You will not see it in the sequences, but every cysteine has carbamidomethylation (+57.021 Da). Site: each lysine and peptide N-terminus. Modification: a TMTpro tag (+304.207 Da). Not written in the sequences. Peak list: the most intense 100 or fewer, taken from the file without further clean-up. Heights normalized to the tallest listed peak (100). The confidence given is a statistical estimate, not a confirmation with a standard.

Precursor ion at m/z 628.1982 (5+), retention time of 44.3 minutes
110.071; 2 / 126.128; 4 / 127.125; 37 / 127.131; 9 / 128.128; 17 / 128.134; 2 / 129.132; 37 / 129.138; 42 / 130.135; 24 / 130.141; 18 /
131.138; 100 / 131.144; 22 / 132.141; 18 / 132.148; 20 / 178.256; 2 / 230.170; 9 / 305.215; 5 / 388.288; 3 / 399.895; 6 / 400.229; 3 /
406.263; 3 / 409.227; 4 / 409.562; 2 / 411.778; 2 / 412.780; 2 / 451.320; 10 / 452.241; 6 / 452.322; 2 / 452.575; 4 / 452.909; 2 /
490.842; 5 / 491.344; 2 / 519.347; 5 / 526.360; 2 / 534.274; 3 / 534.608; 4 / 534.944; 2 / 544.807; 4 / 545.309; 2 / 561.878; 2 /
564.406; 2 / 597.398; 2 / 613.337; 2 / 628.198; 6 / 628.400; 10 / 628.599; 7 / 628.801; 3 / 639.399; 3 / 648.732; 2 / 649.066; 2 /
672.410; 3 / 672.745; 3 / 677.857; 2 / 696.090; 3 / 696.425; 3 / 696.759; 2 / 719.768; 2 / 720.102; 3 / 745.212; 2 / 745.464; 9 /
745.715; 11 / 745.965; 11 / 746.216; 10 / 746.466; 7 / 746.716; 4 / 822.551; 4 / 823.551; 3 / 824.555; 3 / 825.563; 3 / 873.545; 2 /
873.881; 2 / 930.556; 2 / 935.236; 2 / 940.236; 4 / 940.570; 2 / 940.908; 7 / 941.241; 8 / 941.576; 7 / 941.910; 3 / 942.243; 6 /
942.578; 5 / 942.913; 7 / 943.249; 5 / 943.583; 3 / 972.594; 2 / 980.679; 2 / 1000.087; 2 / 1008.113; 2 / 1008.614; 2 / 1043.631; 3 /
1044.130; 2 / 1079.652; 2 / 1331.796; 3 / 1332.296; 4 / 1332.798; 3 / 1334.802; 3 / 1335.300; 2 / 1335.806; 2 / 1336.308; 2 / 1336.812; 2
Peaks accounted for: y1 +K 451.320 | y3 +PK 980.679 | y3 2+ 490.842 | y4 2+ +A 526.360 | y5 2+ +A 561.878 | y6 2+ +A 597.398 | y16 3+ 873.545 | b1 +T 406.263 | b2 +I 519.347 | b12 2+ 972.594 | b12 3+ 648.732 | b13 2+ +A 1008.113 | b13 3+ 672.410 | b14 2+ +A 1043.631 | b14 3+ 696.090 | b15 3+ +A 719.768 | parent 5+ 628.198 | cleaved tag 305.215 | reporter ion 126.128 | reporter ion 127.125 | reporter ion 127.131 | reporter ion 128.128 | reporter ion 128.134 | reporter ion 129.132 | reporter ion 129.138 | reporter ion 130.135 | reporter ion 130.141 | reporter ion 131.138 | reporter ion 131.144 | reporter ion 132.141 | reporter ion 132.148 | y1 M+1 452.322 | y3 2+ M+1 491.344 | parent 5+ M+1 628.400 | parent 5+ M+2 628.599 | parent 5+ M+3 628.801 | b12 3+ M+1 649.066 | b13 3+ M+1 672.745 | b14 3+ M+1 696.425 | b14 3+ M+2 696.759 | b15 3+ M+1 720.102 | y16 3+ M+1 873.881 | b13 2+ M+1 1008.614 | b14 2+ M+1 1044.130
Proposed peptide: TIPITREEKPAVAAAPKK - 99%
Modified residues: only the fixed ones | Calculated mass: 3135.9490 Da | Precursor error: +1.8 ppm | Matched intensity: 67% | Bonds covered: 7 of 17 | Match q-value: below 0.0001 | Protein: Alpha-crystallin B chain (Cryab, P23927) | Location: 158-175 | Species: Mus musculus | Order not shown by the fragments: P3-V12, P16-K17

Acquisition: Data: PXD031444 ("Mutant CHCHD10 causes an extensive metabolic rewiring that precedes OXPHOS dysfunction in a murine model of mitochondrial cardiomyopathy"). The sample was prepared from Mus musculus. Recorded for this sample: material: heart. Proteins were cut into peptides with trypsin. These are HCD spectra acquired on Orbitrap Fusion Lumos.